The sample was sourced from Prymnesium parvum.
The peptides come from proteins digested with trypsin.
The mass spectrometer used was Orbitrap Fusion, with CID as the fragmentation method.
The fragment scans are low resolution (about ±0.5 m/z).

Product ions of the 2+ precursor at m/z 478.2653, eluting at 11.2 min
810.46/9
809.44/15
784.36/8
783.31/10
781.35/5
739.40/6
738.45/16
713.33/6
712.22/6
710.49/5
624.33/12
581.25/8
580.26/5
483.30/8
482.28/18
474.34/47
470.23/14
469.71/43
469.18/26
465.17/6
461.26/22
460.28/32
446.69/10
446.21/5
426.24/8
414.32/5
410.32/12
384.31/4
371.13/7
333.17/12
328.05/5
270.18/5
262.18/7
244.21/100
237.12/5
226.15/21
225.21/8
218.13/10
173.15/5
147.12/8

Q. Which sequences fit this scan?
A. RLPDAGQAK - 90%

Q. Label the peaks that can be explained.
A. 147.12 [y1], 218.13 [y2], 270.18 [b2], 465.17 [b4-NH3], 469.71 [precursor-H2O++], 474.34 [y5], 482.28 [b4], 710.49 [a7], 738.45 [b7], 739.40 [b7 M+1], 809.44 [b8], 810.46 [b8 M+1]